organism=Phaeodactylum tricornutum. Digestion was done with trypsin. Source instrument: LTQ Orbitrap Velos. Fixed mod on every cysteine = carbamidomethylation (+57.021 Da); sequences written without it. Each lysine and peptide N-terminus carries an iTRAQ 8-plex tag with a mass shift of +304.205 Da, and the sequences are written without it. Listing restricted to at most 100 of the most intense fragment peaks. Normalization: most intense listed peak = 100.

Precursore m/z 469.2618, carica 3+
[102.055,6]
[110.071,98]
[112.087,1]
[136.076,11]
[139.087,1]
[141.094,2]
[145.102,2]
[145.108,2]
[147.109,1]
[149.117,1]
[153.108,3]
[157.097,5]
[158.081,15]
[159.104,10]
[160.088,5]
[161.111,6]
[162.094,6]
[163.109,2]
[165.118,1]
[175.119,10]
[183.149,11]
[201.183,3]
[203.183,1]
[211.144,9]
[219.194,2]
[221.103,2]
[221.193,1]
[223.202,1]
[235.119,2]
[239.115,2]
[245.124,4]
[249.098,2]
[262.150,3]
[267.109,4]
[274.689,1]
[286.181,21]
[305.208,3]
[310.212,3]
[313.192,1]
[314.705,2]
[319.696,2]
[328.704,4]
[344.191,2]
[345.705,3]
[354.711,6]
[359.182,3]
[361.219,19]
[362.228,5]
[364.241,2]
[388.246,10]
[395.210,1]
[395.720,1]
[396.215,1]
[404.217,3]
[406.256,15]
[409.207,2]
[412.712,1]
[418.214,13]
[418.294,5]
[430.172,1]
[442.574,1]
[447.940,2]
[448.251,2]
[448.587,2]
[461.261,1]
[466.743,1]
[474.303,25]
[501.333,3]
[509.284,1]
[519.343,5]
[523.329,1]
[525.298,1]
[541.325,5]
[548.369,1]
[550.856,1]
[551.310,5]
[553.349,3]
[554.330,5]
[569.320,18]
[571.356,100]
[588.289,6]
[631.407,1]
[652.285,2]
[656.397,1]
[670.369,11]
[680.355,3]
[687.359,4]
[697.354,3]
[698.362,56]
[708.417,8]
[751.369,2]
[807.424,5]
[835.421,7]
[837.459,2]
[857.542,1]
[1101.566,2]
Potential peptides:
* TYEHPLVSR, probability 0.99
Modified residues: only the fixed ones | Molecular formula: C56[13C]7H100N17[15N]O18 | Calculated monoisotopic mass: 1404.7668 Da | Intensity explained: 75% | Cleavages seen: 8 of 8 | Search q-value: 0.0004 | Taxon: Phaeodactylum tricornutum | Order not shown by the fragments: none
Interpreted peaks: 175.119 -> y1; 262.150 -> y2; 361.219 -> y3; 474.303 -> y4; 571.356 -> y5; 286.181 -> y5++; 708.417 -> y6; 354.711 -> y6++; 837.459 -> y7; 406.256 -> b1; 569.320 -> b2; 698.362 -> b3; 835.421 -> b4; 418.214 -> b4++; 466.743 -> b5++; 245.124 -> y2-NH3; 344.191 -> y3-NH3; 553.349 -> y5-H2O; 554.330 -> y5-NH3; 345.705 -> y6-H2O++; 551.310 -> b2-H2O; 680.355 -> b3-H2O; 409.207 -> b4-H2O++; 541.325 -> a2; 670.369 -> a3; 807.424 -> a4; 183.149 -> internal PL-CO; 211.144 -> internal PL; 235.119 -> internal HP; 239.115 -> internal EH-CO; 249.098 -> internal EH-H2O; 267.109 -> internal EH; 310.212 -> internal PLV; 430.172 -> internal YEH; 102.055 -> E immonium; 110.071 -> H immonium; 112.087 -> R-NH3 immonium; 136.076 -> Y immonium